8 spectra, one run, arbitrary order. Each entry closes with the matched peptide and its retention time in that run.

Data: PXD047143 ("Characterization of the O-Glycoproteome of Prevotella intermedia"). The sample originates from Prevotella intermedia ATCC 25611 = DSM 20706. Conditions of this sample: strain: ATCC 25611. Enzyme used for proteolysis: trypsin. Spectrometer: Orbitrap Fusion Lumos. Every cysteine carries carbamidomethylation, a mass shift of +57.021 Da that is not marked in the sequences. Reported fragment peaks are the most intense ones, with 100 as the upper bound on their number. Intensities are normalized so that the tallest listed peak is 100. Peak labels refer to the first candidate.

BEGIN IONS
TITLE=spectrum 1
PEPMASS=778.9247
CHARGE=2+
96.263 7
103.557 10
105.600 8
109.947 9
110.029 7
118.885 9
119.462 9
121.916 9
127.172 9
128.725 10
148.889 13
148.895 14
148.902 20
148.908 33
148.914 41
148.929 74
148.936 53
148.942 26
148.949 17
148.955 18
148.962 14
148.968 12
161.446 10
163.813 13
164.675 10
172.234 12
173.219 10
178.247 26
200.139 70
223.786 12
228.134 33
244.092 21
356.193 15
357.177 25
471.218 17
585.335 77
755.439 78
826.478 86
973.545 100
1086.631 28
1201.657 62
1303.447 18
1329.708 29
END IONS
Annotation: y9 = 973.545, y8 = 826.478, y7 = 755.439, y5 = 585.335, a2 = 200.139, y11 = 1201.657, b2 = 228.134, y12 = 1329.708, y10 = 1086.631, internal IQD = 357.177, internal QD = 244.092, b4 = 471.218, b3 = 356.193
Proposed peptide: NIQDLFAGIPEALR
Probability: 0.99
Elution time: 56.5 minutes

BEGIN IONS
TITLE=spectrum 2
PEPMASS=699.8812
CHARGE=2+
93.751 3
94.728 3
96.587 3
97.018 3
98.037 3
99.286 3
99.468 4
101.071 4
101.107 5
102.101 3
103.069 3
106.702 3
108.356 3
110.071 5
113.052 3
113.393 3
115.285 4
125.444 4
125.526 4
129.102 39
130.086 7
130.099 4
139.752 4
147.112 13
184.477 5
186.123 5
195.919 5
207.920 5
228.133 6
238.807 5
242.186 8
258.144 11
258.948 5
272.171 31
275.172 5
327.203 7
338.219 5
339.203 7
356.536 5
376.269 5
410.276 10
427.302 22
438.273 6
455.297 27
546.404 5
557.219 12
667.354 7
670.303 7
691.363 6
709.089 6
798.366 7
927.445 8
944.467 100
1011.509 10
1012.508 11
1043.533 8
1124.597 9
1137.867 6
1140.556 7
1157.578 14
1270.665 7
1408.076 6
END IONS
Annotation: y8 = 944.467, y1-H2O = 129.102, b4 = 455.297, a4 = 427.302, y10 = 1157.578, y1 = 147.112, internal PTDQD = 557.219, y2-NH3 = 258.144, b9 13C = 1012.508, b9 = 1011.509, b10 = 1124.597, y8-NH3 = 927.445, y9 = 1043.533, b2 = 242.186, internal PTDQDL = 670.303, b6^2 = 327.203, y10-NH3 = 1140.556, y11 = 1270.665, b3-NH3 = 339.203, y1-NH3 = 130.086, b4-NH3 = 438.273, internal LN = 228.133, p-NH3^2 = 691.363, y2 = 275.172, a1 = 101.107, b3-H2O = 338.219, immonium Q = 101.071
Proposed peptide: KLNVPTDQDLQK
Probability: 0.99
Elution time: 27.0 minutes

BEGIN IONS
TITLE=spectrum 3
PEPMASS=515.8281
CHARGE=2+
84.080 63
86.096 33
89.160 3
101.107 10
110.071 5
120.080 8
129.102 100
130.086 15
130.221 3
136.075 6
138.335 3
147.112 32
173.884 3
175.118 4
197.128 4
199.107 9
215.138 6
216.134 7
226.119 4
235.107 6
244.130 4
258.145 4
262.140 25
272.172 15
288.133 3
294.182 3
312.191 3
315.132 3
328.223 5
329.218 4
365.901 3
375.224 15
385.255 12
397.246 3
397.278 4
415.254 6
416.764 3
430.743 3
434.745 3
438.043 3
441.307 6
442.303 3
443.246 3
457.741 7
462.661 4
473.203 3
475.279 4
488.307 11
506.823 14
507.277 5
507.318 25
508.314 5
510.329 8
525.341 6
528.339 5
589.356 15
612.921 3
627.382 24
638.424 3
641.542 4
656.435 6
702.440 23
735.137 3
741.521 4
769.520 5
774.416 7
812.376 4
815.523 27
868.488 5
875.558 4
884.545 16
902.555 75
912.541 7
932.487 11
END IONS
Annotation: y1-H2O = 129.102, y8 = 902.555, immonium K-NH3 = 84.080, immonium L/I = 86.096, y1 = 147.112, y7 = 815.523, p-NH3^2 = 507.318, y2 = 262.140, y6 = 702.440, b8 = 884.545, y5 = 589.356, y1-NH3 = 130.086, y3 = 375.224, p-H2O^2 = 506.823, y4 = 488.307, a1 = 101.107, b2-NH3 = 199.107, b2 = 216.134, b6 = 656.435, internal LT = 215.138, internal SLLT = 415.254, b5-H2O = 525.341, internal LLTL = 441.307, b7 = 769.520, internal LLT = 328.223, a7 = 741.521, internal LT-H2O = 197.128, b3 = 329.218, y2-H2O = 244.130, b4 = 442.303, b3-NH3 = 312.191, b6-H2O = 638.424
Proposed peptide: KSLLTLLDK
Probability: 0.99
Elution time: 37.6 minutes

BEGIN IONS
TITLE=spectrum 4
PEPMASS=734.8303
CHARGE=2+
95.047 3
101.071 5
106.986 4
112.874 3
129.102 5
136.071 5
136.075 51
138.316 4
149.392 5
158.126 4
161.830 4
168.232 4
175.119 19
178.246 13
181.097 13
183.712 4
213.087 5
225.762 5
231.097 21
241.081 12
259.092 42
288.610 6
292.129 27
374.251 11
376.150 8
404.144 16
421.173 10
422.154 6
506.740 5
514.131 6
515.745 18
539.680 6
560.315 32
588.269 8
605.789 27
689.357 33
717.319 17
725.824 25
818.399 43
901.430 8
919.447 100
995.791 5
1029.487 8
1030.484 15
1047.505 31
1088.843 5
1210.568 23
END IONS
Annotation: y8 = 919.447, immonium Y = 136.075, y7 = 818.399, b2 = 259.092, y6 = 689.357, y5 = 560.315, y9 = 1047.505, y10^2 = 605.789, internal YQ = 292.129, p-H2O^2 = 725.824, y10 = 1210.568, a2 = 231.097, y1 = 175.119, y9-NH3^2 = 515.745, b3-H2O = 404.144, y9-NH3 = 1030.484, b2-H2O = 241.081, y3 = 374.251, internal EYQ = 421.173, y9-H2O = 1029.487, y8-H2O = 901.430, b3 = 422.154, immonium Q = 101.071
Proposed peptide: EEYQTEEGEAKR
Probability: 0.99
Elution time: 19.4 minutes

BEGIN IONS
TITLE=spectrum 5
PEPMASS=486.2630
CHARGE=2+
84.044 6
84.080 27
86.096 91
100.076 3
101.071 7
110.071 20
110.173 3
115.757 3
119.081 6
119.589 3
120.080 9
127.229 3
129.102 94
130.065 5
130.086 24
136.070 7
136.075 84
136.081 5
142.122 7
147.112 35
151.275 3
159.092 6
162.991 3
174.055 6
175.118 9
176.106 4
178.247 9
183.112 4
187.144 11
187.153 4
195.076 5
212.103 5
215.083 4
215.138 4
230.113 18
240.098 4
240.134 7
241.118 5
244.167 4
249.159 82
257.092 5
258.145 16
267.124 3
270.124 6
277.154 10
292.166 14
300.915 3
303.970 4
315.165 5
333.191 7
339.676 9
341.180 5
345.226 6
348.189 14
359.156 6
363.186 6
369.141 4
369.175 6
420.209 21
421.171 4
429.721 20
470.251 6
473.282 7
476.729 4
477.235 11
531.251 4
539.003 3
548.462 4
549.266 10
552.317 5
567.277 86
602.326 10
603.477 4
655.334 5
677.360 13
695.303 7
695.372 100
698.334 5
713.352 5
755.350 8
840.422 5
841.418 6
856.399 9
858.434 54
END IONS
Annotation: y6 = 695.372, y1-H2O = 129.102, immonium L/I = 86.096, y5 = 567.277, immonium Y = 136.075, a2 = 249.159, y7 = 858.434, y1 = 147.112, immonium K-NH3 = 84.080, y1-NH3 = 130.086, y4 = 420.209, y7^2 = 429.721, y2-H2O = 258.145, y6^2 = 348.189, internal YK = 292.166, y6-H2O = 677.360, b2 = 277.154, y5-H2O = 549.266, immonium F = 120.080, y6-NH3^2 = 339.676, internal KFG = 333.191, y3 = 363.186, immonium E-H2O = 84.044, y7-H2O 13C = 841.418, b4 = 552.317, y7-H2O = 840.422, internal FGSE = 421.171
Proposed peptide: LYKFGSEK
Probability: 0.99
Elution time: 23.5 minutes

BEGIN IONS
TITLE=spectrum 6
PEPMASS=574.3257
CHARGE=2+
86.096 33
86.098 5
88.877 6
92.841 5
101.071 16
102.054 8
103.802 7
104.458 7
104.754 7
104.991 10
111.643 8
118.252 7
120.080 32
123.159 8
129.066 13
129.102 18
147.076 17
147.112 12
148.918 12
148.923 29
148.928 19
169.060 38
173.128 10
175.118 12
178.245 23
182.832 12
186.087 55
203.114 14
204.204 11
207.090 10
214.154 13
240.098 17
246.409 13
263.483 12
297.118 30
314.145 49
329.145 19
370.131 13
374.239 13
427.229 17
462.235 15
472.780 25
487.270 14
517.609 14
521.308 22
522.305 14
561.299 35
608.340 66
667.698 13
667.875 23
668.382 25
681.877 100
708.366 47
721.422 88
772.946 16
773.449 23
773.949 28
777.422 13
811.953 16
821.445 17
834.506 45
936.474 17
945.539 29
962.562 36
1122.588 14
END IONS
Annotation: y6 = 721.422, y5 = 608.340, b2 = 186.087, b3 = 314.145, y7 = 834.506, b2-NH3 = 169.060, y8 = 962.562, immonium L/I = 86.096, immonium F = 120.080, b3-NH3 = 297.118, y8-NH3 = 945.539, y8-H2O^2 = 472.780, y4 = 521.308, y1-H2O = 129.102, b4 = 427.229, immonium Q = 101.071, internal LSFN = 462.235, b5-H2O = 522.305, y3 = 374.239, y1 = 147.112
Proposed peptide: GQQILSFNIK
Probability: 0.99
Probable co-eluting peptide: VNDLFGDTLR [z=2] - y1 = 175.118, b3 = 329.145, y5 = 561.299, y6 = 708.366, y7 = 821.445, y8 = 936.474
Elution time: 41.0 minutes

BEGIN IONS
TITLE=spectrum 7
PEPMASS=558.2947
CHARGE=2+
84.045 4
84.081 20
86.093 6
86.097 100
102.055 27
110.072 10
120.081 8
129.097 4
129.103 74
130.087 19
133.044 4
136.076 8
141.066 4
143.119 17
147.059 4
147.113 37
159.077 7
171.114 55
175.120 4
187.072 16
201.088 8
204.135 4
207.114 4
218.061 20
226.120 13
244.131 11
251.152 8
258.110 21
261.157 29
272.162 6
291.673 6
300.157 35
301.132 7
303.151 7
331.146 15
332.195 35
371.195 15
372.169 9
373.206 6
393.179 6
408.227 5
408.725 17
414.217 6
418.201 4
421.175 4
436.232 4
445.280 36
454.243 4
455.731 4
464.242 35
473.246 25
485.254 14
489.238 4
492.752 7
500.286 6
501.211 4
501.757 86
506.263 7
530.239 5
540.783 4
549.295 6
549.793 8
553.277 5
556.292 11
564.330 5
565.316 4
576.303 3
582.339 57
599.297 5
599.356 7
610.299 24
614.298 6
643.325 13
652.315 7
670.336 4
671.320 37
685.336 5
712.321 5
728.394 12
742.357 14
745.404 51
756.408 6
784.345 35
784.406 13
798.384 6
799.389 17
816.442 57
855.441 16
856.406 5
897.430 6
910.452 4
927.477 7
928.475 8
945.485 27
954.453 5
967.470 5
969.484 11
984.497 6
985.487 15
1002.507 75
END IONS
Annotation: immonium L/I = 86.097, y9^2 = 501.757, y9 = 1002.507, y1-H2O = 129.103, y5 = 582.339, y7 = 816.442, b2 = 171.114, y6 = 745.404, b6 = 671.320, y1 = 147.113, y4 = 445.280, b3 = 300.157, y8-H2O^2 = 464.242, y3 = 332.195, y2 = 261.157, y8 = 945.485, immonium E = 102.055, y8^2 = 473.246, internal GEA = 258.110, immonium K-NH3 = 84.081, y1-NH3 = 130.087, y7^2 = 408.725, a2 = 143.119, b8 = 855.441, internal GE = 187.072, b4 = 371.195, y9-NH3 = 985.487, internal AYHL = 485.254, a6 = 643.325, b7 = 784.406, b9 = 969.484, y2-NH3 = 244.131, immonium H = 110.072, internal AYH = 372.169, immonium Y = 136.076, internal EA = 201.088, internal HL = 251.152, p-H2O^2 13C = 549.793, y8-H2O = 927.477, internal YH = 301.132, y9-H2O^2 = 492.752, internal GE-CO = 159.077, internal YHL = 414.217, y9-H2O = 984.497, y6^2 = 373.206, p-H2O^2 = 549.295, a7 = 756.408, y5^2 = 291.673, a3 = 272.162, y5-NH3 = 565.316, internal HLAN = 436.232, immonium E-H2O = 84.045, internal EAYH = 501.211, internal GEAY = 421.175
Proposed peptide: LGEAYHLANK
Probability: 0.99
Probable co-eluting peptide: RLETVEEAGIKEGDK [z=3] - b4 = 500.286, y5 = 576.303, b5 = 599.356, b6 = 728.394, b8 = 928.475
Elution time: 24.5 minutes

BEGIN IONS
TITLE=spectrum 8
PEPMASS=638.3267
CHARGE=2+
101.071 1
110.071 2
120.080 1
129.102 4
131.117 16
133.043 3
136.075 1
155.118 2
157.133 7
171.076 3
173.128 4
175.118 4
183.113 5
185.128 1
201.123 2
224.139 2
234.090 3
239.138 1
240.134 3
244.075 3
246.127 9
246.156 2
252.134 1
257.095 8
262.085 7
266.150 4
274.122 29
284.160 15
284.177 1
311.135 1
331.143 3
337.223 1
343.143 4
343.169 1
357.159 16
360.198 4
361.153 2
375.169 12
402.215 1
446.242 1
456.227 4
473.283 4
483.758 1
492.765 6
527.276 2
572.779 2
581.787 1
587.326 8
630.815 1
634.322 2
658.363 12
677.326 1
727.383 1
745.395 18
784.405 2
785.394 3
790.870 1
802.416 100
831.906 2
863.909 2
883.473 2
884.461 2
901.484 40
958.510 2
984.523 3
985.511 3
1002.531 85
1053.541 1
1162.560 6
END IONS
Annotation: y8 = 802.416, y10 = 1002.531, y9 = 901.484, b2 = 274.122, y7 = 745.395, b3-H2O = 357.159, b3 = 375.169, y6 = 658.363, a2 = 246.127, y5 = 587.326, internal CT = 262.085, y11 = 1162.560, y10-H2O^2 = 492.765, internal TV-H2O = 183.113, y3 = 360.198, internal TV-CO = 173.128, b4-H2O = 456.227, internal CTV-H2O = 343.143, y1 = 175.118, y4 = 473.283, internal CT-H2O = 244.075, y8-NH3 = 785.394, y10-NH3 = 985.511, y10-H2O = 984.523, immonium C(cam) = 133.043, internal CT-CO = 234.090, internal CTV = 361.153, internal TV = 201.123, y2 = 246.156, y11-H2O^2 = 572.779, y9-H2O = 883.473, y9-NH3 = 884.461, y8-H2O = 784.405, y7-H2O = 727.383, y11^2 = 581.787, y3-NH3 = 343.169
Proposed peptide: ICTVGSANLNAR
Probability: 0.99
Elution time: 27.8 minutes